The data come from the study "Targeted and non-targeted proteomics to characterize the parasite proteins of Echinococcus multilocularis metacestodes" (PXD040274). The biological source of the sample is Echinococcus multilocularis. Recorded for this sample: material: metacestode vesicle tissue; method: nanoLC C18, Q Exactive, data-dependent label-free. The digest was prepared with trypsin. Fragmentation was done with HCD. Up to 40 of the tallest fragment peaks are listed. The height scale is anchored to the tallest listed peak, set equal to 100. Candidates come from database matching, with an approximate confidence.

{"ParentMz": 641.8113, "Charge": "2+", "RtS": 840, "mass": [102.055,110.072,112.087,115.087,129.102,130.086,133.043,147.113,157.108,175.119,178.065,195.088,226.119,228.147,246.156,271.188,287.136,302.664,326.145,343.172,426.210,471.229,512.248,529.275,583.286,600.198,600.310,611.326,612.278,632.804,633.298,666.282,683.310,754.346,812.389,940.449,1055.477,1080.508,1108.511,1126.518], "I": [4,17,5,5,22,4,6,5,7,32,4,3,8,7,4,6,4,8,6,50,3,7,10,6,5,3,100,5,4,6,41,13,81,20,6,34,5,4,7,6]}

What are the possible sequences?
RADGAPDAPQER
Confidence in the match: 0.99

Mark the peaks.
imm E: 102.055
imm R-NH3: 112.087
y1-H2O: 157.108
y1: 175.119
int(PQ): 226.119
b2: 228.147
y2-NH3: 287.136
b3-NH3: 326.145
b3: 343.172
b9++: 426.210
b5: 471.229
y4-NH3: 512.248
y4: 529.275
y5-NH3: 583.286
y5: 600.310
precursor-H2O++: 632.804
precursor-NH3++: 633.298
b7-NH3: 666.282
b7: 683.310
b8: 754.346
y7: 812.389
y9: 940.449
y10: 1055.477
a11: 1080.508
b11: 1108.511
y11: 1126.518

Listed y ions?
y1, y4, y5, y7, y9, y10 and y11.

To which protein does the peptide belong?
60S ribosomal protein L7a (EmuJ_000887400, A0A068YD67), residues 152 to 163.

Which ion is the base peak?
m/z: 600.310 | Ion: y5 | Description: the last 5 residues (APQER), charge 1+